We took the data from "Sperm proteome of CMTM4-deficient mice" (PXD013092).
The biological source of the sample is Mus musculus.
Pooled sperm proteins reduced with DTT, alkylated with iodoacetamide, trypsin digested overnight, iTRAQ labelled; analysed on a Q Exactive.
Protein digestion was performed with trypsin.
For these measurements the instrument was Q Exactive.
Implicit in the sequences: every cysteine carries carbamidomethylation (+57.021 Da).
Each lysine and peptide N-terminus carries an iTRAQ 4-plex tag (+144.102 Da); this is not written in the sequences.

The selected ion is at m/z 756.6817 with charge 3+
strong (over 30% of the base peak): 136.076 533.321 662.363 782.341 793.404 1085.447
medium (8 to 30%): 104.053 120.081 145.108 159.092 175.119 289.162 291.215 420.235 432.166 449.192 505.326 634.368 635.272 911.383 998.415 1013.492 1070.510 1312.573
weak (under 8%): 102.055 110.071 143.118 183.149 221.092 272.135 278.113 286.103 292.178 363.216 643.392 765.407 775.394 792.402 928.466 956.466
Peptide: FAGLEMYGGLSSEFWCNR
Estimated probability: 99%
Mods: only the fixed ones
Calculated monoisotopic mass: 2267.0261 Da
Cleavages seen: 17 of 17
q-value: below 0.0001
Protein match: Acrosin-binding protein (Acrbp, Q3V140)
Neutral mass: 2267.023 Da
Order not shown by the fragments: none
Labelled peaks:
662.363,b5
136.076,Imm-Y
793.404,b6
1085.447,y8
782.341,y5
533.321,b4
635.272,y4
1070.510,b9
998.415,y7
420.235,b3
449.192,y3
120.081,Imm-F
175.119,y1
159.092,Imm-W
505.326,a4
911.383,y6
145.108,intact tag
289.162,y2
432.166,y3-NH3
1312.573,y11
1013.492,b8
634.368,a5
104.053,Imm-M
292.178,b1
956.466,b7
221.092,YG internal
278.113,YGG internal
928.466,a7
775.394,b6-H2O
765.407,a6
272.135,y2-NH3
363.216,b2
102.055,Imm-E